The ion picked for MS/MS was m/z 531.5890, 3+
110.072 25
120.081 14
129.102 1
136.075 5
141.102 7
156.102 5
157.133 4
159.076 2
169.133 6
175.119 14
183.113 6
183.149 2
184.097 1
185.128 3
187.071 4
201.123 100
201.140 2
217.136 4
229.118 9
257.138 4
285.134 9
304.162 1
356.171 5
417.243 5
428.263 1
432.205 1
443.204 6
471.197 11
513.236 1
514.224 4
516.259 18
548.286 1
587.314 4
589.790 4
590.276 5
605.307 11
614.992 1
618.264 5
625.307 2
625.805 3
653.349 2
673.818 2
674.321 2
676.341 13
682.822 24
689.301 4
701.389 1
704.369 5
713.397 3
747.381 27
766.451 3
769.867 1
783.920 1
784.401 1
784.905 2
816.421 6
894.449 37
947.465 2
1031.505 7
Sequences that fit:
1) DIDAFHFAAGMIER (99%)
Molecular formula: C71H105N19O21S
Calculated monoisotopic mass: 1591.7453 Da
Mass error: -0.1 ppm
Matched intensity: 77%
Bond coverage: 12 of 13
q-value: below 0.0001
Protein's organism: Paracoccus denitrificans
Observed mass: 1591.745 Da
Order not shown by the fragments: D1-I2
Assignments:
110.072 25 imm H
120.081 14 imm F
129.102 1 none
136.075 5 none
141.102 7 none
156.102 5 none
157.133 4 none
159.076 2 int DA-CO
169.133 6 none
175.119 14 y1
183.113 6 none
183.149 2 none
184.097 1 none
185.128 3 none
187.071 4 int DA
201.123 100 a2
201.140 2 none
217.136 4 none
229.118 9 b2
257.138 4 int FH-CO
285.134 9 int FH
304.162 1 y2
356.171 5 int AFH
417.243 5 y3
428.263 1 none
432.205 1 int FHF
443.204 6 none
471.197 11 int DAFH
513.236 1 none
514.224 4 none
516.259 18 y9++
548.286 1 y4
587.314 4 none
589.790 4 y10++
590.276 5 none
605.307 11 y5
614.992 1 none
618.264 5 none
625.307 2 y11++
625.805 3 none
653.349 2 none
673.818 2 y12-H2O++
674.321 2 y12-H2O++ M+1
676.341 13 y6
682.822 24 y12++
689.301 4 none
701.389 1 none
704.369 5 none
713.397 3 none
747.381 27 y7
766.451 3 none
769.867 1 none
783.920 1 none
784.401 1 none
784.905 2 none
816.421 6 none
894.449 37 y8
947.465 2 none
1031.505 7 y9

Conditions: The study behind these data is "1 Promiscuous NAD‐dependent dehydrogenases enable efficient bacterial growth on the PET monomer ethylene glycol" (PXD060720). This sample is of Paracoccus denitrificans SD1 origin. The sample: material: cells. The protease here was trypsin. Mass spectrometer: Orbitrap Exploris 480. Fragmentation method: HCD.